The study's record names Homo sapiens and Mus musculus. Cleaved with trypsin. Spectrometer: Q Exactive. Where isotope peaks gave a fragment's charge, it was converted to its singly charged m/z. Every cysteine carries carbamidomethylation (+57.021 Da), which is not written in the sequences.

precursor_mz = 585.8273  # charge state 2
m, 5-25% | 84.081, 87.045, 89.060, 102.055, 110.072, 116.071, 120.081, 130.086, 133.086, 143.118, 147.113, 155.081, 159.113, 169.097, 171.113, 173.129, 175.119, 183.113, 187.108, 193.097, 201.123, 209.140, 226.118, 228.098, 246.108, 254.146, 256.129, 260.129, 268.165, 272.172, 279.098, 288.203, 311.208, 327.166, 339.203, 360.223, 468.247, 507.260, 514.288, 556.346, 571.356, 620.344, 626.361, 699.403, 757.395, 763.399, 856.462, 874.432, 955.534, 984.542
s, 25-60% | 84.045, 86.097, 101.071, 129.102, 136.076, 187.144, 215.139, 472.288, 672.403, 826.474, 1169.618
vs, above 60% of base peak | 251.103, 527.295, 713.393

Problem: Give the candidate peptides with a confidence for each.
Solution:
* VSSALSVPASPR: 0.99

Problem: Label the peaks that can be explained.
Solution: y1+ (175.12), y2+ (272.17), y5+ (527.30), y6+ (626.36), y7+ (713.39), y8+ (826.47), y10+ (984.54), b2+ (187.11), b2-H2O+ (169.10), b3-H2O+ (256.13), b4-H2O+ (327.17), a2+ (159.11), internal SSA-H2O (228.10), internal SSA (246.11), internal VPA (268.17), immonium L/I (86.10)

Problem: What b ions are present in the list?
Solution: b2.

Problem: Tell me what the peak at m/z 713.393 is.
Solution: m/z 713.393 = y7+; the last 7 residues (SVPASPR), charge 1+.

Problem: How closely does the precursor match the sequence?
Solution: With a calculated m/z of 585.8275, the error comes to -0.3 ppm.